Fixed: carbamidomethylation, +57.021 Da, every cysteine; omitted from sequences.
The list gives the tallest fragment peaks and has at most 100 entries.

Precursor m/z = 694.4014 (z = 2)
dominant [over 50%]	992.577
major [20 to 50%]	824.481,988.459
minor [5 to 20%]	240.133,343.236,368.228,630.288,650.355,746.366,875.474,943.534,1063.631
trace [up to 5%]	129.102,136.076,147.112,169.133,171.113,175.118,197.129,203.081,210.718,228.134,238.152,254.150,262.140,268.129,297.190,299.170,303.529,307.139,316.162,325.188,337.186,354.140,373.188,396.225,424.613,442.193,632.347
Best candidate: K(fo)PAAPAPSSPLPVK
Match confidence: 35%
Other candidates: (fo)-KPAAPAPSSPLPVK (confidence 5%)
Neutral mass: 1386.788 Da
What each peak is, taking the likeliest candidate: y10 (992.577), y8 (824.481), y11 (1063.631), y3 (343.236), PAA internal (240.133), a4 (368.228), b4 (396.225), a1 (129.102), PAAP internal (337.186), b3 (325.188), b2 (254.150), a3 (297.190), y1 (147.112), PV internal (197.129), PV-CO internal (169.133)

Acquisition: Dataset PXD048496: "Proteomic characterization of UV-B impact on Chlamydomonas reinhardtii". This sample is of Chlamydomonas reinhardtii origin. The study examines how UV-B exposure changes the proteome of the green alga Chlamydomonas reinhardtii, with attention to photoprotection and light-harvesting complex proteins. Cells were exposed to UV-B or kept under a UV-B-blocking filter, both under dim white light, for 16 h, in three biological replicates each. Conditions of this sample: material: cells, membrane-enriched pellet; treatment: UV-B; time: 16 h; medium: High Salt Medium. The peptides result from digestion with trypsin. Acquisition was done on Q Exactive HF.